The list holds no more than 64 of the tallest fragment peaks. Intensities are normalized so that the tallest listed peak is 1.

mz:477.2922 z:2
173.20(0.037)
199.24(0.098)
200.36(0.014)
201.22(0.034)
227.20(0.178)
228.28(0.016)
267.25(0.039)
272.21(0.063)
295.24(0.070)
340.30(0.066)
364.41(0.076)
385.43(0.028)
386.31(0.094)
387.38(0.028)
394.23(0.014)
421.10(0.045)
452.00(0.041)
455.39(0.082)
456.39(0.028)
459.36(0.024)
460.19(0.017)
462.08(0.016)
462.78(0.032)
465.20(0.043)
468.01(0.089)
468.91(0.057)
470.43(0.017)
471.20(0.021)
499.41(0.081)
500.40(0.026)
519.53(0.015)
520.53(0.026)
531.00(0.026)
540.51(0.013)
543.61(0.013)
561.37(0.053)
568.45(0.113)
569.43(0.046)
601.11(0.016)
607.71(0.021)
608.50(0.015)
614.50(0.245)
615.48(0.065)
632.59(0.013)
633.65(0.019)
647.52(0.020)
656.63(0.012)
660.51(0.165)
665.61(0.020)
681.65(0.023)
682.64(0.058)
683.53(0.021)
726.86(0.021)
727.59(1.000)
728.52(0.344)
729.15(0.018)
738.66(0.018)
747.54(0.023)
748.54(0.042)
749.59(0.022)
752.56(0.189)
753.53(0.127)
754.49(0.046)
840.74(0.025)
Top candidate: LLLDLNPR
Match probability: 99%
Other possibilities: -
Calculated mass: 952.5706 Da; Precursor error: -0.8 ppm; Intensity explained: 62%; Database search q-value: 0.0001; Order not shown by the fragments: P7-R8
Identified fragments: [(272.21, "y2"), (386.31, "y3"), (499.41, "y4"), (614.50, "y5"), (727.59, "y6"), (364.41, "y6++"), (227.20, "b2"), (340.30, "b3"), (455.39, "b4"), (568.45, "b5"), (682.64, "b6"), (199.24, "a2"), (387.38, "y3 M+1"), (456.39, "b4 M+1"), (500.40, "y4 M+1"), (569.43, "b5 M+1"), (615.48, "y5 M+1"), (683.53, "b6 M+1"), (728.52, "y6 M+1")]

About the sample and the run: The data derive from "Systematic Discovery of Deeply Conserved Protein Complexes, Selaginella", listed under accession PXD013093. Organism: Selaginella moellendorffii. Experimental condition: run type: fraction series; material: green tissue; extract: native protein extract, size exclusion chromatography; fraction: SEC fraction 26. Digested with trypsin. MS used: Orbitrap Fusion Lumos. The fragment scans are low resolution (about ±0.5 m/z).